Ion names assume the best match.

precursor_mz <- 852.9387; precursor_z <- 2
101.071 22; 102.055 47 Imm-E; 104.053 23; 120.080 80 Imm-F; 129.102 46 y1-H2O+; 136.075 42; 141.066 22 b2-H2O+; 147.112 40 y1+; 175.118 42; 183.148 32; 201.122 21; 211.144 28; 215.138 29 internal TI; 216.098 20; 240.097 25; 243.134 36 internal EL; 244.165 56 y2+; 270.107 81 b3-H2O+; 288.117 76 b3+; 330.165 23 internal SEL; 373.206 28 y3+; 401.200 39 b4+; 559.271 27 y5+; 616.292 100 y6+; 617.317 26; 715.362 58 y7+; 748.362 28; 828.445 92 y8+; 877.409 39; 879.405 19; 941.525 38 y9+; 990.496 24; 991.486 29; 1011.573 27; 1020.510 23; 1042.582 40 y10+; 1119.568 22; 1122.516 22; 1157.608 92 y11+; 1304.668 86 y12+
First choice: ASELFDTILVGGEEPK
Probability: 99%
Modified residues: none | Theoretical neutral mass: 1703.8618 Da | Matched intensity: 69% | Backbone bonds with an ion: 12 of 15 | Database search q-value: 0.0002 | Residues whose order the peaks leave open: A1-E3, G12-E13

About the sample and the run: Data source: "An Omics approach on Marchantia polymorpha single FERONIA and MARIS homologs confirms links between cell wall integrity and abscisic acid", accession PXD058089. The specimen is from Marchantia polymorpha. The study compares Marchantia polymorpha knock-down mutants of the FERONIA homolog (Mpfer-1) and the MARIS homolog (Mpmri-1) with wild-type Tak-1 and Tak-2 by transcriptomics and proteomics. It asks how these cell wall integrity components regulate defense and abscisic acid responses. Recorded for this sample: run type: fraction series; material: thallus with rhizoids; pooled conditions: Tak-1, Tak-2, Mpfer-1, Mpmri-1; extract: strong cation exchange fractionation; fraction: SCX fraction 6. The enzyme used for digestion was trypsin. Measured on Q Exactive Plus (HCD).